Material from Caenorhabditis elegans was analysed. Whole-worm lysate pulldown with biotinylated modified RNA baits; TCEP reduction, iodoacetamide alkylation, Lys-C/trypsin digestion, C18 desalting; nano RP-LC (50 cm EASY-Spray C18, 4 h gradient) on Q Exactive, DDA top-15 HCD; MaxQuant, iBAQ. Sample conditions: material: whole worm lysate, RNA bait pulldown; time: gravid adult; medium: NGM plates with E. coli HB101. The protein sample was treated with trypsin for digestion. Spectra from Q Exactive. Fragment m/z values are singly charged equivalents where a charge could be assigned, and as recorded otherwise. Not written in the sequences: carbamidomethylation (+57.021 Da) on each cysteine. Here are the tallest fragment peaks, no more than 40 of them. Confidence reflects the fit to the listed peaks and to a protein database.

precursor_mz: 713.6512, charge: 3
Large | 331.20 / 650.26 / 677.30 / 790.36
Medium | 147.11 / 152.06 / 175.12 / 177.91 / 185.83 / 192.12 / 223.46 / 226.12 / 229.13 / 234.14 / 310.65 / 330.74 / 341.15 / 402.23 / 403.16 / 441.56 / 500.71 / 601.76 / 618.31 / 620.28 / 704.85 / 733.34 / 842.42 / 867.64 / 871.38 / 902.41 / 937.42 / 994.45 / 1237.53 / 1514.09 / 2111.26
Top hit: RDSGFGGPQDQGFGDTDAPSK
Probability: 99%
Close rivals: none
Modifications: none | Error: +0.8 ppm | Matched intensity: 73% | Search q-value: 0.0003 | Order not shown by the fragments: R1-G6, P8-Q9, D10-Q11, T16-D17
Peaks accounted for: 147.11 (y1), 234.14 (y2), 331.20 (y3), 402.23 (y4), 618.31 (y6), 733.34 (y7), 790.36 (y8), 937.42 (y9), 994.45 (y10), 1237.53 (y12), 620.28 (b6), 310.65 (b6++), 677.30 (b7), 902.41 (b9), 601.76 (b12++), 500.71 (b10-NH3++), 226.12 (int PQ), 341.15 (int PQD)